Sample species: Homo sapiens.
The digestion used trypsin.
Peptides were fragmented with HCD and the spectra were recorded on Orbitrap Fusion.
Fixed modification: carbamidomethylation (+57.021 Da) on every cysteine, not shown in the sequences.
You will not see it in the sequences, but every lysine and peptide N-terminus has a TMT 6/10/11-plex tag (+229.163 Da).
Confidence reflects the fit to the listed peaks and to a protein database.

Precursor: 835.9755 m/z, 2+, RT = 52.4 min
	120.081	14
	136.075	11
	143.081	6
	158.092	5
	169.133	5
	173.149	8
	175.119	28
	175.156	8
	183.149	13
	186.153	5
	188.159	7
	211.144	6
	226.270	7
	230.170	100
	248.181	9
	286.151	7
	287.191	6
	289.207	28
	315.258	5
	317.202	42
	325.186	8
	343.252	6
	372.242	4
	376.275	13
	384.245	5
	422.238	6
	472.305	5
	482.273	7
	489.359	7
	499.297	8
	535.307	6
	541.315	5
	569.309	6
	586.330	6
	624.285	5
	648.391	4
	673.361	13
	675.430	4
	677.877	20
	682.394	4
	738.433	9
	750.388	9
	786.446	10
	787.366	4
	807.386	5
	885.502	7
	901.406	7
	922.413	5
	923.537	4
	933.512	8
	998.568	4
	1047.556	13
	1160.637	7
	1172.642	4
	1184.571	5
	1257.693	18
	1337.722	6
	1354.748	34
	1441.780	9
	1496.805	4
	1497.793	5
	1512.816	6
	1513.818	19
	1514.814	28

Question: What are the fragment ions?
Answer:
175.119 → y1 +R
499.297 → y4 +PVQ
586.330 → y5 +S
673.361 → y6 +S
786.446 → y7 +L
933.512 → y8 +F
1047.556 → y9 +N
1160.637 → y10 +L
1257.693 → y11 +P
1354.748 → y12 +P
677.877 → y12++
317.202 → b1 +S
738.433 → b5
885.502 → b6 +F
1172.642 → b9 +LSS
158.092 → y1-NH3
286.151 → y2-NH3
482.273 → y4-NH3
569.309 → y5-NH3
1337.722 → y12-NH3
289.207 → a1
183.149 → int(PL-CO)
211.144 → int(PL)
325.186 → int(PLN)
422.238 → int(PPLN)
682.394 → int(PPLNFL)
120.081 → immonium F
230.170 → intact tag

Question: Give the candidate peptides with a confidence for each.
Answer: SPPLNFLSSPVQR [99%]